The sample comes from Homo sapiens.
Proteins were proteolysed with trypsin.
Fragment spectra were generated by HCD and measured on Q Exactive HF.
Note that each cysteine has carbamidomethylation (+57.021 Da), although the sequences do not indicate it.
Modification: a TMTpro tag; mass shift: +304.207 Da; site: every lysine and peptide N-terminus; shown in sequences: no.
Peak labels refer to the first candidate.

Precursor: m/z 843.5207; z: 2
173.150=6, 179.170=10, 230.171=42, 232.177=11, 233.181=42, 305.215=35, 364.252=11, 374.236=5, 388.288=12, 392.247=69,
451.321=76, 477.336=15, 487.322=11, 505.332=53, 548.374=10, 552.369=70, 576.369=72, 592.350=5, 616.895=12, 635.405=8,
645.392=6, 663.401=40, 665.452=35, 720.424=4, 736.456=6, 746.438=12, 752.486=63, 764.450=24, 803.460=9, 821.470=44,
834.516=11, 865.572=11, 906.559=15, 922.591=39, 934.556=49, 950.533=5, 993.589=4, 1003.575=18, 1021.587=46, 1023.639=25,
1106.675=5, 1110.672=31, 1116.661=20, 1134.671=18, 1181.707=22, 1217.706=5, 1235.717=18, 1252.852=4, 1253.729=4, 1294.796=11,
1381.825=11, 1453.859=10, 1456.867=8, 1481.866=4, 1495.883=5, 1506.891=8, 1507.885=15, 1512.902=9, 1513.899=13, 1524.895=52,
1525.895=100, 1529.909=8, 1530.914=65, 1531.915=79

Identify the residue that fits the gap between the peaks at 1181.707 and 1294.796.
The separation is 113.089, consistent with leucine or isoleucine (L/I) at residue mass 113.084.

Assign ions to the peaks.
451.321 -> y(1)+, 552.369 -> y(2)+, 665.452 -> y(3)+, 752.486 -> y(4)+, 865.572 -> y(5)+, 922.591 -> y(6)+, 1023.639 -> y(7)+, 1110.672 -> y(8)+, 1181.707 -> y(9)+, 1294.796 -> y(10)+, 392.247 -> b(1)+, 505.332 -> b(2)+, 576.369 -> b(3)+, 663.401 -> b(4)+, 764.450 -> b(5)+, 821.470 -> b(6)+, 934.556 -> b(7)+, 1021.587 -> b(8)+, 1134.671 -> b(9)+, 1235.717 -> b(10)+, 487.322 -> b(2)-H2O+, 645.392 -> b(4)-H2O+, 746.438 -> b(5)-H2O+, 803.460 -> b(6)-H2O+, 1003.575 -> b(8)-H2O+, 1116.661 -> b(9)-H2O+, 1217.706 -> b(10)-H2O+, 364.252 -> a(1)+, 477.336 -> a(2)+, 548.374 -> a(3)+, 635.405 -> a(4)+, 736.456 -> a(5)+, 906.559 -> a(7)+, 993.589 -> a(8)+, 1106.675 -> a(9)+, 834.516 -> precursor-H2O++, 305.215 -> intact tag

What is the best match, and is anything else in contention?
SLASTGLSLTK - 0.99

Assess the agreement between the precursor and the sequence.
The deviation from the calculated m/z of 843.5183 is +2.9 ppm.